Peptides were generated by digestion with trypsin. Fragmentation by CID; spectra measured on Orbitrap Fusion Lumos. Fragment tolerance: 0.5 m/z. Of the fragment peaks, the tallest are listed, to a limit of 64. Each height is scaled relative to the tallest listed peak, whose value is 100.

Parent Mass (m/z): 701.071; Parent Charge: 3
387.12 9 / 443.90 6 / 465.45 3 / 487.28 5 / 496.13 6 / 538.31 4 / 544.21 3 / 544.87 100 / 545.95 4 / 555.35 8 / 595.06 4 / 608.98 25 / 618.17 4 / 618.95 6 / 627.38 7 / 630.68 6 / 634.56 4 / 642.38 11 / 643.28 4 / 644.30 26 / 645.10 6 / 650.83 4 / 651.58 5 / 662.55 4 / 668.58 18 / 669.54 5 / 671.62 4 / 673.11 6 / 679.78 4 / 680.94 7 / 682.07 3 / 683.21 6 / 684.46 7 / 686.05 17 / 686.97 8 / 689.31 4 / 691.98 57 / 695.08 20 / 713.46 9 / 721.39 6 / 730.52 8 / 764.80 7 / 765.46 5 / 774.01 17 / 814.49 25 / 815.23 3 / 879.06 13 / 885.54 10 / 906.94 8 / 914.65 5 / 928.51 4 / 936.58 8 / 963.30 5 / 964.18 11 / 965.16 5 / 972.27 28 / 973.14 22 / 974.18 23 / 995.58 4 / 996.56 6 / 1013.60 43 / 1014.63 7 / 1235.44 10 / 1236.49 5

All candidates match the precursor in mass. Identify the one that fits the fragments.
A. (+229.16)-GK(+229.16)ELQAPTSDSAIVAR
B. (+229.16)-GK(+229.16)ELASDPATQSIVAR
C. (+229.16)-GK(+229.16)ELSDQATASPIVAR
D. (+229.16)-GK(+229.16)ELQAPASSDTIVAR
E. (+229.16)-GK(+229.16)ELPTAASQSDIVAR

Pick C, (+229.16)-GK(+229.16)ELSDQATASPIVAR. b and y ions matched in the spectrum: 10 for A, 9 for B, 19 for C, 9 for D and 8 for E.

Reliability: firm
Ion assignments: y_5 555.35 | y_6 642.38 | y_7 713.46 | y_8 814.49 | y_9 885.54 | y_10 1013.60 | b_3++ 387.12 | b_5++ 487.28 | b_6++ 544.87 | b_7++ 608.98 | b_10++ 730.52 | b_11++ 774.01 | b_13++ 879.06 | b_14++ 928.51 | b_15++ 964.18 | y_5-NH3 538.31 | y_10-H2O 995.58 | y_10-NH3 996.56 | b_2-NH3 627.38 | b_9-H2O++ 686.05 | b_8++ or b_2 644.30 | y_6 13C 643.28 | y_10 13C 1014.63